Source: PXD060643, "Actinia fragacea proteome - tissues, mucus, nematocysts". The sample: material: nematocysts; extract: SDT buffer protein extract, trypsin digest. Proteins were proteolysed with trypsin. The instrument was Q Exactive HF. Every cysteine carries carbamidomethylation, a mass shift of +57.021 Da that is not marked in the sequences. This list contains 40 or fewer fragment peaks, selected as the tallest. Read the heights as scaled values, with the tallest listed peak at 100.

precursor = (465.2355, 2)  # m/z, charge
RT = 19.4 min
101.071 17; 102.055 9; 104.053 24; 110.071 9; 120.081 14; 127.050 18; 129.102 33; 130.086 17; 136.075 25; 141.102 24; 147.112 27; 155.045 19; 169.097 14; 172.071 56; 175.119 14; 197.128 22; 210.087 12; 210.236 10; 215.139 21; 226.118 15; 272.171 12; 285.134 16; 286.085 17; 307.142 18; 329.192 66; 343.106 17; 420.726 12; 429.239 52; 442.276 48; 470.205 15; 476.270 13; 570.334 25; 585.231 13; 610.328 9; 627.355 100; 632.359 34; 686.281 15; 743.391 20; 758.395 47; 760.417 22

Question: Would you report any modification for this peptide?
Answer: No.

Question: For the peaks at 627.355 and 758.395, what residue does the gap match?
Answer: The separation is 131.040, consistent with methionine (M) at residue mass 131.040.

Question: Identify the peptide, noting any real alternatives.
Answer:
1. GNMGQIGPR (confidence 0.99)

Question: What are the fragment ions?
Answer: 175.119: y1 +R, 272.171: y2 +P, 329.192: y3 +G, 442.276: y4 +I, 570.334: y5 +Q, 627.355: y6 +G, 758.395: y7 +M, 172.071: b2 +GN, 610.328: y6-NH3, 155.045: b2-NH3, 286.085: b3-NH3, 343.106: b4-NH3, 101.071: immonium Q, 104.053: immonium M

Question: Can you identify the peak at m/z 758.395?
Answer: The ion y7 gives the peak at m/z 758.395; it corresponds to the last 7 residues (MGQIGPR), charge 1+.

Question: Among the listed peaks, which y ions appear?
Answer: y1, y2, y3, y4, y5, y6 and y7.

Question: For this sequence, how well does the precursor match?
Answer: Theoretical m/z = 465.2347, thus error = +1.7 ppm.

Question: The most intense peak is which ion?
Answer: The peak at m/z 627.355 belongs to y6, i.e. the last 6 residues (GQIGPR), charge 1+.